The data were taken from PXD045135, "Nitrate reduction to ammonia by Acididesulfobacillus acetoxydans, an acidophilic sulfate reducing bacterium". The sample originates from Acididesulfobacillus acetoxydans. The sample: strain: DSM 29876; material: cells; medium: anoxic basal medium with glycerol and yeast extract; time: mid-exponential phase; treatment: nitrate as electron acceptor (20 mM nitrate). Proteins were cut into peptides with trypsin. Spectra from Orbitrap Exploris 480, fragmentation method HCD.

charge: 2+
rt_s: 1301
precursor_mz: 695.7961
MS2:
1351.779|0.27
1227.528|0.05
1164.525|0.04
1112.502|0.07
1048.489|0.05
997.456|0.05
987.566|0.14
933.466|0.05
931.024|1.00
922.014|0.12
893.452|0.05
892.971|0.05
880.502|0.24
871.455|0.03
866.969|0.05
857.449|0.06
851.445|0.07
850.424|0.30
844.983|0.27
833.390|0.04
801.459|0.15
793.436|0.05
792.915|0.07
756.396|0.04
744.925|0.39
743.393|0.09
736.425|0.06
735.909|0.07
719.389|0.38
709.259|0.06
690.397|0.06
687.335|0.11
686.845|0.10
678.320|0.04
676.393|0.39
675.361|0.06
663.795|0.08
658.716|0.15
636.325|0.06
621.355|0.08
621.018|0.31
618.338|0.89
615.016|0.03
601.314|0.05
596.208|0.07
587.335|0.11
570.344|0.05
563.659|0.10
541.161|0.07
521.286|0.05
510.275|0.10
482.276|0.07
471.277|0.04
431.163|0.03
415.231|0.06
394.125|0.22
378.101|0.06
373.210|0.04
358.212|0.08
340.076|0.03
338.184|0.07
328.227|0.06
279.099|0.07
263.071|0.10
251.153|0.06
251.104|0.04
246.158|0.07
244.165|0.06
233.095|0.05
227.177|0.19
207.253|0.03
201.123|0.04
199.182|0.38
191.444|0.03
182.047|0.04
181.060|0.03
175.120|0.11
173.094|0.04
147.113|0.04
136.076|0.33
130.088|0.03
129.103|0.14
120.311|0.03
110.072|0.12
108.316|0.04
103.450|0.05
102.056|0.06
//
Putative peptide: YDDM[+15.9949]MTPFQAR - 99%
Backbone bonds with an ion: 9 of 10 | Protein: Beta-Ala-Xaa dipeptidase (DEACI_2857, A0A8S0WPU6) | Protein positions: 349-359 | Neutral mass: 1389.578 Da | Order not shown by the fragments: F8-Q9
Fragment assignments: 136.076 is immonium Y, 175.120 is y1+, 246.158 is y2+, 251.104 is a2+, 279.099 is b2+, 378.101 is int. DDM[+15.9949], 394.125 is b3+, 521.286 is y4+, 541.161 is b4+, 601.314 is y5-NH3+, 618.338 is y5+, 663.795 is parent-CH4SO++, 719.389 is y6+, 833.390 is y7-NH3+, 850.424 is y7+, 933.466 is y8-CH4SO+, 997.456 is y8+, 1048.489 is y9-CH4SO+, 1112.502 is y9+, 1227.528 is y10+
Another precursor seems to contribute: IITASIHPDKIRDVIGPGGK, 3+, precursor 696.41. Ions: 147.113 is y1+, 227.177 is b2+, 328.227 is b3+, 358.212 is y4+, 415.231 is y5+, 1351.779 is y13+